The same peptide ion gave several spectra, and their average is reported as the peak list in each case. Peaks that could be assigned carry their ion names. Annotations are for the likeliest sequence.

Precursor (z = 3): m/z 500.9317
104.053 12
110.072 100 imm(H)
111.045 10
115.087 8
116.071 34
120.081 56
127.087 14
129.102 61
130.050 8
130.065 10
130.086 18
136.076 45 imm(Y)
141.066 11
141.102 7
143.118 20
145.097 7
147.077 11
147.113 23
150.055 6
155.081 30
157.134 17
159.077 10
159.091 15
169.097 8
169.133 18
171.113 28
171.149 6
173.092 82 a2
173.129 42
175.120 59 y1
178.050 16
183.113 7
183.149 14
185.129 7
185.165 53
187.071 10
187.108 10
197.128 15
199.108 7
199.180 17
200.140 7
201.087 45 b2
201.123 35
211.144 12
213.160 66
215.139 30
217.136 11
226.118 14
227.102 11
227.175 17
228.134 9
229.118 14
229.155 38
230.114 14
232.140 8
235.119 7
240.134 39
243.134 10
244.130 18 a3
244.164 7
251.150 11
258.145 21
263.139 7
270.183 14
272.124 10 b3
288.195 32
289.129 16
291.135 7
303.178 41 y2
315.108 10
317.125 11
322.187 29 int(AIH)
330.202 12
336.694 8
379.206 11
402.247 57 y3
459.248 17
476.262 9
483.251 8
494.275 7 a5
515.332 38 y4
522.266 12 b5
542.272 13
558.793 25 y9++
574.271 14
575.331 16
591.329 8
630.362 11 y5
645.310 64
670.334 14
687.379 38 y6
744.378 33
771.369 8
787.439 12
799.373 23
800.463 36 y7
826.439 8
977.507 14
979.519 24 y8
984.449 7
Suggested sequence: AEAIHY[Oxidation]IGDLVQR
Probability: 99%
Runners-up: none in contention
Modified residues: oxidation on Y6 | Formula: C66H105N19O21 | Theoretical neutral mass: 1499.7732 Da | Matched intensity: 32% | Cleavages seen: 11 of 12 | Organism: Escherichia coli | Stretches of unproven order: A1-E2

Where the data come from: The sample was obtained from Escherichia coli. Ion dissociation was performed by HCD.